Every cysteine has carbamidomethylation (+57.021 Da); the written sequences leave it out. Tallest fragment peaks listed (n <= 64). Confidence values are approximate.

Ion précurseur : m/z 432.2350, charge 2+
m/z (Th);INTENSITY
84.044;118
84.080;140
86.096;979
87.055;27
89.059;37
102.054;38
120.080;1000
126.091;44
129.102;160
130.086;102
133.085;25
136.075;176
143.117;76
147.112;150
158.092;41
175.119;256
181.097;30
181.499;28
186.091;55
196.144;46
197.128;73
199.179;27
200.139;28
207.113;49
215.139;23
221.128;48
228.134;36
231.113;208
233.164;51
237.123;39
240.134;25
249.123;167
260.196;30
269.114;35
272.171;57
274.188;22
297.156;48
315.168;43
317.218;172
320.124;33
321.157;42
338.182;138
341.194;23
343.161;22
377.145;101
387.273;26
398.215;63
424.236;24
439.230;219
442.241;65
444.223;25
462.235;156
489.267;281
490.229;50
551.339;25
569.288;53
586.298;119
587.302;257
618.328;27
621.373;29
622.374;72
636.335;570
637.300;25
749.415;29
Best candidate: GGIFGDGIK, 0.95
Modifications: none
Molecular formula: C39H62N10O12
Order not fixed by the main ion series: G5-D6
Matched peaks: 84.080 -> imm K-NH3, 86.096 -> imm L/I, 87.055 -> a2, 120.080 -> imm F, 129.102 -> y1-H2O, 130.086 -> y1-NH3, 147.112 -> y1, 200.139 -> a3, 228.134 -> b3, 260.196 -> y2, 317.218 -> y3, 320.124 -> internal FGD, 343.161 -> internal GDGI, 377.145 -> internal FGDG, 489.267 -> y5, 618.328 -> y6-H2O, 636.335 -> y6, 749.415 -> y7

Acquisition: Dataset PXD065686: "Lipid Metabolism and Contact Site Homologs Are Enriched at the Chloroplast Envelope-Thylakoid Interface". The biological source of the sample is Lathyrus oleraceus. Recorded for this sample: material: chloroplast membrane fraction; extract: sucrose gradient membrane fraction, in-gel tryptic digest. Cleaved with trypsin. The mass spectrometer was Orbitrap Eclipse.